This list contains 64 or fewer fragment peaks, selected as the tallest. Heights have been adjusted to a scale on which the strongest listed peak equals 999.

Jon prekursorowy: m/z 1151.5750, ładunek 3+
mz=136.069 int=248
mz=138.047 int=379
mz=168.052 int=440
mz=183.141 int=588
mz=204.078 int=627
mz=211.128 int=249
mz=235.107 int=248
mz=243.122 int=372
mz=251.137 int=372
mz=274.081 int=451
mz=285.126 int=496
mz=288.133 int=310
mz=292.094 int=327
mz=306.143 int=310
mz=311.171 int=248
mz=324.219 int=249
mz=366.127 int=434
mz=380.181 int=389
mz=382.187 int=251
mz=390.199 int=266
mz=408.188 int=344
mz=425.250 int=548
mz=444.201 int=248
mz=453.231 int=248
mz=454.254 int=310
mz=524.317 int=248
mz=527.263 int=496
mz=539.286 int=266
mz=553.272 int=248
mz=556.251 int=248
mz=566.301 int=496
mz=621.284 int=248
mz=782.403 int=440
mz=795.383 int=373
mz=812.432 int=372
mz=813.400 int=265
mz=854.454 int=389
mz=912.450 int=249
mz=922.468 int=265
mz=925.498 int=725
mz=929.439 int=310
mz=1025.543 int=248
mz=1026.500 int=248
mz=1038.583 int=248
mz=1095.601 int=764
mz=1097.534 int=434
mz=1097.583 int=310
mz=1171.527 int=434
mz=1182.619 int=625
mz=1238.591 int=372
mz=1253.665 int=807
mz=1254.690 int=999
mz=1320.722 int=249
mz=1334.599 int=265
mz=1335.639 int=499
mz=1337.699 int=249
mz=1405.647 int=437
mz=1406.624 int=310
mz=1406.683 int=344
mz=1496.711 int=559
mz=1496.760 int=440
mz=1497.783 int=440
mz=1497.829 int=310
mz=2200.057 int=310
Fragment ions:
  524.317 y4
  812.432 y6
  925.498 y7
  1038.583 y8
  1095.601 y9
  1182.619 y10
  1253.665 y11
  1496.760 y13
  453.231 b4
  566.301 b5
  929.439 b8
  1171.527 b10
  1334.599 b11
  1405.647 b12
  2200.057 b19
  795.383 y6-NH3
  382.187 int(PHF)
  390.199 int(FLE)
Best hit: APHFLESFQNYAPLLEVNEASGLLQC[Carbamidomethyl]VHLR (90%)
Mods: carbamidomethylation on C26
Elemental formula: C156H238N42O45S
Precursor mass error: -9.1 ppm
Explained intensity: 31%
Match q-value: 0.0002
Organism: Helicobacter pylori
Observed mass: 3451.703 Da

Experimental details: Sample details: organism: Helicobacter pylori. enzyme=trypsin.